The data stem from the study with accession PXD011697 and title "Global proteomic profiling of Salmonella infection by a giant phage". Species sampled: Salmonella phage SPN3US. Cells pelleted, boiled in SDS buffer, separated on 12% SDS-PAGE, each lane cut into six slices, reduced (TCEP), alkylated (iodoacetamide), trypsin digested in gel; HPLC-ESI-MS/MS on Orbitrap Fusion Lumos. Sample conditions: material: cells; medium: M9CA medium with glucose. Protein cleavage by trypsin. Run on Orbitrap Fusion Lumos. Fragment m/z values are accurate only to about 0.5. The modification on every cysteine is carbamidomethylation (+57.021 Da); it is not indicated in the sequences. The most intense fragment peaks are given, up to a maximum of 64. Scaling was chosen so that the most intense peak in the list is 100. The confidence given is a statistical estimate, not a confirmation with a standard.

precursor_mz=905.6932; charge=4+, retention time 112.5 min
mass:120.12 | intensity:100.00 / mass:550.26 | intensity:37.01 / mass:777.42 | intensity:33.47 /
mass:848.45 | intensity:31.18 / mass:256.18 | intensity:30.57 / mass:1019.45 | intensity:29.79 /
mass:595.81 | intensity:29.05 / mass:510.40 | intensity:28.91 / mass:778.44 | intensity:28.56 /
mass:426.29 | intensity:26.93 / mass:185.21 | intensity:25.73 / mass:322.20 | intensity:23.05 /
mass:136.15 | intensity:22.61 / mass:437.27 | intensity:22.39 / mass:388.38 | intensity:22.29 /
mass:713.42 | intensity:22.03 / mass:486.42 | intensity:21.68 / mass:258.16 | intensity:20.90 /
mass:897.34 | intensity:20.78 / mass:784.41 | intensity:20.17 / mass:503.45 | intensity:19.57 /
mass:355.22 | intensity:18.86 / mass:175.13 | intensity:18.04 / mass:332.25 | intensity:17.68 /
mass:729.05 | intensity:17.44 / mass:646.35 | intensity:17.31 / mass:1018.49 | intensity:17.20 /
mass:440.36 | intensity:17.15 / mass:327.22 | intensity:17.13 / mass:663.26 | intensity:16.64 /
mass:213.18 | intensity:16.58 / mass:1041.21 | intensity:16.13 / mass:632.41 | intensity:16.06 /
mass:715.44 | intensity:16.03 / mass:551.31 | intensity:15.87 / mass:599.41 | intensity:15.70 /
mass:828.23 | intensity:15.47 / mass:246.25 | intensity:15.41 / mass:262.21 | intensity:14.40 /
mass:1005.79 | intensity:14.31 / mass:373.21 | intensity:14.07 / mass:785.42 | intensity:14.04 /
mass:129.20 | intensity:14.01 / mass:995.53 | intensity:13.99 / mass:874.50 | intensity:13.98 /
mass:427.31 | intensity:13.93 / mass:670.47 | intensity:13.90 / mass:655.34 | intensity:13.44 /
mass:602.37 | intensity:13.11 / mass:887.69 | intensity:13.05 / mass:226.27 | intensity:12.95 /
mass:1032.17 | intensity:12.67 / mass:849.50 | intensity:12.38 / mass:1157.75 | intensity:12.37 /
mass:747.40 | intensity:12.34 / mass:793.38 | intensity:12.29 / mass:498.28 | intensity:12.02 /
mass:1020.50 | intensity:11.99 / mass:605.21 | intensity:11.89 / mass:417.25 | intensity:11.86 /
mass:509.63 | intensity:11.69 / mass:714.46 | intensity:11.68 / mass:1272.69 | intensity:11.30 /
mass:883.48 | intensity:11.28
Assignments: 175.13 y(1); 322.20 y(2); 437.27 y(3); 550.26 y(4); 663.26 y(5); 332.25 y(5)²⁺; 777.42 y(6); 848.45 y(7); 995.53 y(8); 498.28 y(8)²⁺; 729.05 y(19)³⁺; 213.18 b(2); 632.41 b(6); 747.40 b(7); 1019.45 b(10); 646.35 y(5)-NH3; 185.21 a(2); 120.12 imm F; 551.31 y(4) M+1; 849.50 y(7) M+1; 1020.50 b(10) M+1
Likeliest peptide: VLGTNFDGSQNGVFTDRPGVLSTDFFANLLDM(+15.99)R 90%
Calculated mass: 3618.7413 Da